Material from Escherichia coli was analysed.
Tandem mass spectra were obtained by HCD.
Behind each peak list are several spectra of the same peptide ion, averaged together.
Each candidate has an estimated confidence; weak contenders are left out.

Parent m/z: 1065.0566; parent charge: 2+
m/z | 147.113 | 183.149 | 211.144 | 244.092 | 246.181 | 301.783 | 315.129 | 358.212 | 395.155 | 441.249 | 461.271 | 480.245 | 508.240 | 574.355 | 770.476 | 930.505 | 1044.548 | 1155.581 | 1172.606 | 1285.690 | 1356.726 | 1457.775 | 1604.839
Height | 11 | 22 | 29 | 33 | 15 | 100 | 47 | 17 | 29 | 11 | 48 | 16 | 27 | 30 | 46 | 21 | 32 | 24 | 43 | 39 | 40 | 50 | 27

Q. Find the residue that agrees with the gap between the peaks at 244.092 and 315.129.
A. Difference 71.037, in line with alanine (A) (residue mass 71.037).

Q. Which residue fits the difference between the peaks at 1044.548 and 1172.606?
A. Gap of 128.058 observed, consistent with residue mass 128.059 for glutamine (Q).

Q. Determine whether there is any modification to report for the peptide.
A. Yes, specifically carbamidomethylation on C12.

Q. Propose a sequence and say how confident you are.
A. QDAPLFTAIQNC[+57.0215]PVLSQVK
How sure: 99%

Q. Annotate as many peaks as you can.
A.
1457.775	y13
461.271	y4
315.129	b3
770.476	y7
1172.606	y10
1356.726	y12
1285.690	y11
244.092	b2
1044.548	y9
574.355	y5
395.155	b4-NH3
211.144	int PL
508.240	b5-NH3
1604.839	y14
1155.581	y10-NH3
183.149	int PL-CO
930.505	y8
358.212	int PLF
246.181	y2
147.113	y1

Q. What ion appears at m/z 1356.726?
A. mz=1356.726; ion=y12; description=the last 12 residues (AIQNCPVLSQVK), charge 1+

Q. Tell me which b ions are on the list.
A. b2 and b3.

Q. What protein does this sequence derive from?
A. Glycogen debranching enzyme (glgX, P15067), residues 349 to 367.

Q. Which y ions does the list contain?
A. y1, y2, y4, y5, y7, y8, y9, y10, y11, y12, y13 and y14.